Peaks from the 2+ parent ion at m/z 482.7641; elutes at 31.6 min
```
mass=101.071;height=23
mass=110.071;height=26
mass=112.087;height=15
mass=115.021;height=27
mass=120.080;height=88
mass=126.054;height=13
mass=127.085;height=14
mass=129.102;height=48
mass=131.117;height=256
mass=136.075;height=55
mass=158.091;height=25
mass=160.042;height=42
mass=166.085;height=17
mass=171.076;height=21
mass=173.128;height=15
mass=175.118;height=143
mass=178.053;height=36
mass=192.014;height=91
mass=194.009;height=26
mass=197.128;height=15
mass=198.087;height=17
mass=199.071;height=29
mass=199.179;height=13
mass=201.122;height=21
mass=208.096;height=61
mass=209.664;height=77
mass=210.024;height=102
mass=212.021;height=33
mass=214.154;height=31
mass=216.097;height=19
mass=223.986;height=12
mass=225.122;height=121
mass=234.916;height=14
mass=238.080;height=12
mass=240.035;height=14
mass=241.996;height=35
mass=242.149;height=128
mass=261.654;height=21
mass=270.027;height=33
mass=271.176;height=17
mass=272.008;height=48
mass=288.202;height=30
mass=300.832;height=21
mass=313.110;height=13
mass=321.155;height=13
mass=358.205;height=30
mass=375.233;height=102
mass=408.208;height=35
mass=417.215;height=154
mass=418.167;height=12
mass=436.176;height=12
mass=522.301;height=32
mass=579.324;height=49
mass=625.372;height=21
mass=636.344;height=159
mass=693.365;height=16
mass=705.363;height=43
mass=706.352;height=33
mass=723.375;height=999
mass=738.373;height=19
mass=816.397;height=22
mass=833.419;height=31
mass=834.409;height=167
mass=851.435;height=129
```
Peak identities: [(175.118, "y1+ +R"), (288.202, "y2+ +L"), (375.233, "y3+ +S"), (522.301, "y4+ +F"), (261.654, "y4++"), (579.324, "y5+ +G"), (636.344, "y6+ +G"), (723.375, "y7+ +S"), (851.435, "y8+ +Q"), (242.149, "b2+ +IQ"), (158.091, "y1-NH3+"), (271.176, "y2-NH3+"), (358.205, "y3-NH3+"), (705.363, "y7-H2O+"), (706.352, "y7-NH3+"), (833.419, "y8-H2O+"), (834.409, "y8-NH3+"), (417.215, "y8-H2O++"), (225.122, "b2-NH3+"), (214.154, "a2+"), (173.128, "SL-CO internal"), (198.087, "QS-H2O internal"), (201.122, "SL internal"), (216.097, "QS internal"), (101.071, "Imm-Q"), (112.087, "Imm-R-NH3"), (120.080, "Imm-F")]
Likeliest peptide: IQSGGFSLR
How sure: 99%
Modified residues: none
Backbone bonds with an ion: 8 of 8
Measured neutral mass: 963.514 Da

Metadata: Enzyme: trypsin. Instrument | Q Exactive HF.